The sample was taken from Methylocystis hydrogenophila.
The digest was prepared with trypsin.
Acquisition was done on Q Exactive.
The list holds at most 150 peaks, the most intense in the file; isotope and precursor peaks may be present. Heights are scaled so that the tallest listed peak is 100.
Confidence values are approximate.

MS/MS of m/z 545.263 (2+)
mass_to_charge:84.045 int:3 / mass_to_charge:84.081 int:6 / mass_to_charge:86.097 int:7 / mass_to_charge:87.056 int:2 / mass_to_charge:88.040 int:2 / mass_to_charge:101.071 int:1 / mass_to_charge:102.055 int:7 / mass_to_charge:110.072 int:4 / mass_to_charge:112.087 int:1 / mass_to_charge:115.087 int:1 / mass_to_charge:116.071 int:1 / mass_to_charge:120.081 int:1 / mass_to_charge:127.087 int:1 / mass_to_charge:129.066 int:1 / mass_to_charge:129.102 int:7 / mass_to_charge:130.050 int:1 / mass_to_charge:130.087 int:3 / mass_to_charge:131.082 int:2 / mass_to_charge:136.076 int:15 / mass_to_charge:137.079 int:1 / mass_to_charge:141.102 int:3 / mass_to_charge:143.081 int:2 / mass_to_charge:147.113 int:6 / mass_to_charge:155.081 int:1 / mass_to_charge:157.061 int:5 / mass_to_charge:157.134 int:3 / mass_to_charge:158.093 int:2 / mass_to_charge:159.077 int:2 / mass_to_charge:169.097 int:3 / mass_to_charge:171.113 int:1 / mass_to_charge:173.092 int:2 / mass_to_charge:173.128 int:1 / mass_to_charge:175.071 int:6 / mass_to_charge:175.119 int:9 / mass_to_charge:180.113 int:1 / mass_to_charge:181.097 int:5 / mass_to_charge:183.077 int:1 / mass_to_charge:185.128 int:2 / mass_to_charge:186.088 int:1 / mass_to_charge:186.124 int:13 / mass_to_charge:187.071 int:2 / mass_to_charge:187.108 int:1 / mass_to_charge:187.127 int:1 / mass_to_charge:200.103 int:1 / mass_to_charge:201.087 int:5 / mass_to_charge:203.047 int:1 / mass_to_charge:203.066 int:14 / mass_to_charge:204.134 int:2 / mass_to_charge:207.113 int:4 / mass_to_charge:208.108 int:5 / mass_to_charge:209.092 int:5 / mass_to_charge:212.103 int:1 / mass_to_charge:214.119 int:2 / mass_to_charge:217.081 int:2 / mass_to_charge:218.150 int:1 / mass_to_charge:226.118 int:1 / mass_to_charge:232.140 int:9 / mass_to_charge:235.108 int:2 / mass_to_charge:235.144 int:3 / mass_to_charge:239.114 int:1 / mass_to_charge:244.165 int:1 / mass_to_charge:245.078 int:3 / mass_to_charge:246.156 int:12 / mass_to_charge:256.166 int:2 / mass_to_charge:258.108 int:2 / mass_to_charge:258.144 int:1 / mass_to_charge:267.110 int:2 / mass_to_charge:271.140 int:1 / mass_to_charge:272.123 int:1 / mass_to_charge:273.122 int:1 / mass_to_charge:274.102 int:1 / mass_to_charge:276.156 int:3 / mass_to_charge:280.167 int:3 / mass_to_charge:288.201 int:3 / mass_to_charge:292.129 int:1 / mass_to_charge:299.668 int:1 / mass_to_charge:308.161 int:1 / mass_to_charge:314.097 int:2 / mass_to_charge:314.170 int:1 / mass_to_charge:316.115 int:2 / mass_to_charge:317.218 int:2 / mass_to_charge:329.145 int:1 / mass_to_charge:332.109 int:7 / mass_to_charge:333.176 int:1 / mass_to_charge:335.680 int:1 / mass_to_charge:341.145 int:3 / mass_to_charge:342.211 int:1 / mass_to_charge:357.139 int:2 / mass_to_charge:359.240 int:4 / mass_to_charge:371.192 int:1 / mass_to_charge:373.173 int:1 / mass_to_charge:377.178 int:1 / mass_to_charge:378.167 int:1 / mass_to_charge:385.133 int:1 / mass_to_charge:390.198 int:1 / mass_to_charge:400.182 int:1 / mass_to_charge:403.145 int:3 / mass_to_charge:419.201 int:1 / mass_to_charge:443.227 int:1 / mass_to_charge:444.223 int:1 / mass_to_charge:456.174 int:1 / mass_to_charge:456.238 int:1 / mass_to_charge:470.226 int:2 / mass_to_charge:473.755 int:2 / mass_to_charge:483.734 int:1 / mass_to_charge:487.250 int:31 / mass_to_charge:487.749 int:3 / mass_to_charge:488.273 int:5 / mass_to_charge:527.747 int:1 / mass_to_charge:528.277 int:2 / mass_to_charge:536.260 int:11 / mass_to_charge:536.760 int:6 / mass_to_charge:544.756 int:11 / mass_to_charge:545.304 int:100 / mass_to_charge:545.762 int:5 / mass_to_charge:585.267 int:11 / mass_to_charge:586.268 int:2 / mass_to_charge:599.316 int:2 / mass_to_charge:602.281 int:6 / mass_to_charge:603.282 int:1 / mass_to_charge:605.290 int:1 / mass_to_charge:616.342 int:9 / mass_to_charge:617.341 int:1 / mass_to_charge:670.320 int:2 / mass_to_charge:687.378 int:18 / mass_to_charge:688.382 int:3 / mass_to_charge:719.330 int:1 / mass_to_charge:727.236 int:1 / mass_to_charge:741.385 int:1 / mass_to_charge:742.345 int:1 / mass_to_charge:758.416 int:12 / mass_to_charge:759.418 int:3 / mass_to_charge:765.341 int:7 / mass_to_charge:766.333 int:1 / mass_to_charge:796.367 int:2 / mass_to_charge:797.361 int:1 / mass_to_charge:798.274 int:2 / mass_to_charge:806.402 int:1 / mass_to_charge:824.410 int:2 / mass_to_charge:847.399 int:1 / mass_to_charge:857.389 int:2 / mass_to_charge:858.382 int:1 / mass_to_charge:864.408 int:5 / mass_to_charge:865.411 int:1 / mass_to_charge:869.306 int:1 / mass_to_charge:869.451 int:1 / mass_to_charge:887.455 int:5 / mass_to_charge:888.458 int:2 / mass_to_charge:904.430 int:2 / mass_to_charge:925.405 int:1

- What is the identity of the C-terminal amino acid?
  R (arginine).

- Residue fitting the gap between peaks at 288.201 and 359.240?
  Gap of 71.039 observed, consistent with residue mass 71.037 for alanine (A).

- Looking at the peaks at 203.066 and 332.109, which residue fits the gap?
  The step is 129.043; glutamate (E) has residue mass 129.043 and matches it.

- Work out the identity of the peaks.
  y1 +R (175.119) | y2 +L (288.201) | y3 +A (359.240) | y5 +QE (616.342) | y6 +A (687.378) | y7 +A (758.416) | y8 +E (887.455) | b2 +SD (203.066) | b3 +E (332.109) | b4 +A (403.145) | y1-NH3 (158.093) | y3-NH3 (342.211) | y5-NH3 (599.316) | y5-H2O 2+ (299.668) | y6-NH3 2+ (335.680) | y7-NH3 (741.385) | y8-H2O (869.451) | b3-H2O (314.097) | b4-H2O (385.133) | b5-H2O (456.174) | a2 (175.071) | prec-H2O 2+ (536.260) | int. AAQ (271.140) | int. EAA (272.123) | int. EAL (314.170) | int. DEA (316.115) | int. AQE (329.145) | int. EAAQ (400.182) | imm E-H2O (84.045) | imm L/I (86.097) | imm D (88.040) | imm Q (101.071) | imm E (102.055) | imm R-NH3 (112.087) | prec-H2O 2+ iso1 (536.760) | y5 iso1 (617.341) | y6 iso1 (688.382) | y7 iso1 (759.418) | y8 iso1 (888.458)

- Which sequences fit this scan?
  SDEAAQEALR
How sure: 0.99
Also possible: n/a

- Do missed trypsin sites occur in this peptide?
  It has none.